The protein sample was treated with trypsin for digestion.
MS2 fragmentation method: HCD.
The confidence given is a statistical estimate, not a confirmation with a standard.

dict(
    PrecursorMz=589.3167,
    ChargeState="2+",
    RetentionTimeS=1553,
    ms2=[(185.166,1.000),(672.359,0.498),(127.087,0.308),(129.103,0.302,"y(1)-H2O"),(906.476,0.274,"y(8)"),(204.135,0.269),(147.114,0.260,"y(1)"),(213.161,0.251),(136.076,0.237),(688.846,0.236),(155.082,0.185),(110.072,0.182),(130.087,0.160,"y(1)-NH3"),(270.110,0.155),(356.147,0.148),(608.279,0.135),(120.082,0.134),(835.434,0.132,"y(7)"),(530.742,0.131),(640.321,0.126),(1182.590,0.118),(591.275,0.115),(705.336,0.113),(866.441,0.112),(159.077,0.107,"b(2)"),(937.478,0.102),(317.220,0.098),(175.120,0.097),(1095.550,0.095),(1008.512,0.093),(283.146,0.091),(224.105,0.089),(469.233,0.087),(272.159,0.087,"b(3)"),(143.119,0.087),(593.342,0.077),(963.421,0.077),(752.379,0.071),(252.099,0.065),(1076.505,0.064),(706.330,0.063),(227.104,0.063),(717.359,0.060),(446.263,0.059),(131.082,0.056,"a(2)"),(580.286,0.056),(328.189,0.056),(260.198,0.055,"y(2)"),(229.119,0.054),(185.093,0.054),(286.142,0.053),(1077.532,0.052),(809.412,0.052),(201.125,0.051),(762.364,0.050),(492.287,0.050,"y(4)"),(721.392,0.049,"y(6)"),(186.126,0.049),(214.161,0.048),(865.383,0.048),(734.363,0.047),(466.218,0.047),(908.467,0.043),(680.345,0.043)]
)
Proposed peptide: TGIANQTTMLK - 99%
Modified residues: none; Elemental formula: C49H88N14O17S; Theoretical neutral mass: 1176.6173 Da; Mass error: +1.3 ppm; Matched intensity: 19%; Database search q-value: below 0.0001; Order not fixed by the main ion series: T1-G2, Q6-T7, T8-M9